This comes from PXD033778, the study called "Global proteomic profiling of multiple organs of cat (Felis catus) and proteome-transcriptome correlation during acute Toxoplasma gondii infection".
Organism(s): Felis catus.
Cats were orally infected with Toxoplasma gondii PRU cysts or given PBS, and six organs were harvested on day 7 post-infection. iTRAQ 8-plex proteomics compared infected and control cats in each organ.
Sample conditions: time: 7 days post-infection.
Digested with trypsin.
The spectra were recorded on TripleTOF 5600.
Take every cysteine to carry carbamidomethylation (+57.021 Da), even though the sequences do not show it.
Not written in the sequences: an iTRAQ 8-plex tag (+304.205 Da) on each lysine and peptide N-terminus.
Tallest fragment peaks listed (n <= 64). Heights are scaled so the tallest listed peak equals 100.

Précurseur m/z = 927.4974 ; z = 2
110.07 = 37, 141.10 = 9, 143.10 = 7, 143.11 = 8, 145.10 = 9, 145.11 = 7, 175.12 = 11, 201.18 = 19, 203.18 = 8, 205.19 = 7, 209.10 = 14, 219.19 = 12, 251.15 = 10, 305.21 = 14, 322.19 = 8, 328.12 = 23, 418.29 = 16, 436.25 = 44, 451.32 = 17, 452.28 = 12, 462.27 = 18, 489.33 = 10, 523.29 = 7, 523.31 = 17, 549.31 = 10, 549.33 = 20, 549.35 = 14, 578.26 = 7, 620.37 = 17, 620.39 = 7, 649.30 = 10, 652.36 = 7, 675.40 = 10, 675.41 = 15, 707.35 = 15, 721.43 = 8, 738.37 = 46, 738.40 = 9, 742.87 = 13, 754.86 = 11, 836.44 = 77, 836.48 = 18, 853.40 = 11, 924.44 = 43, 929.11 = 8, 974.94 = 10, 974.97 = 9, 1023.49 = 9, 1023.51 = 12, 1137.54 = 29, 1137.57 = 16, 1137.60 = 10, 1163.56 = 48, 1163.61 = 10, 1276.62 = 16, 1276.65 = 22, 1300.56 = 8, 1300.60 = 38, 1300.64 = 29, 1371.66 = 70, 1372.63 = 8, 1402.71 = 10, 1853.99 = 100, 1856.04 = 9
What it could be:
* FAEFQYLQPGPPR, probability 90%
Molecular formula: C81[13C]7H128N21[15N]O22
Calculated monoisotopic mass: 1852.9779 Da
Precursor error: +1.3 ppm
Intensity explained: 14%
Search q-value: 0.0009
From protein: DBC1/CARP1 catalytically inactive NUDIX hydrolase domain-containing protein (CCAR2, A0ABI8A8M2)
Protein positions: 405-417
Species: Felis catus
Precursor neutral mass: 1852.980 Da
Fragment assignments:
175.12  y1
523.31  y5
1402.71  y12
452.28  b1
652.36  b3
1853.99  precursor
305.21  intact tag